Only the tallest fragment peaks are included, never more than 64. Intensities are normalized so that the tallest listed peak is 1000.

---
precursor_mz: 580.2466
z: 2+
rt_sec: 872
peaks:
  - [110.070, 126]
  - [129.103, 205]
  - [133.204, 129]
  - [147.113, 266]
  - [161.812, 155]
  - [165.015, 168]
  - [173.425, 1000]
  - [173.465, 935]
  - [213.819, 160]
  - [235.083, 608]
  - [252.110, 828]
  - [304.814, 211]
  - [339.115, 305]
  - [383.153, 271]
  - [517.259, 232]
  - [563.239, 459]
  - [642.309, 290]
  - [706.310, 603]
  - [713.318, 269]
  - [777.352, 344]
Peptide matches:
1) NHMAPGEM[Oxidation]EK, probability 90%
Mods: oxidation on M8
Molecular formula: C46H74N14O17S2
Calculated monoisotopic mass: 1158.4798 Da
Explained intensity: 47%
Bond coverage: 4 of 9
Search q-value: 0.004
Source protein: Pyridine nucleotide-disulfide oxidoreductase (HMPREF0397_0780, D5RC45)
Residues: 387-396
Observed mass: 1158.479 Da
Identified fragments: y(1) = 147.113, y(6) = 706.310, y(7) = 777.352, b(2) = 252.110, b(3) = 383.153, y(1)-H2O = 129.103, y(6)-CH4SO = 642.309, b(2)-NH3 = 235.083, immonium H = 110.070

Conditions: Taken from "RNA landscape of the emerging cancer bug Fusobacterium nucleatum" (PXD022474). Sample source (organism): Fusobacterium nucleatum subsp. nucleatum ATCC 23726. Sample details: strain: ATCC 23726. The proteins underwent trypsin digestion. Acquisition details: instrument Orbitrap Fusion, fragmentation HCD.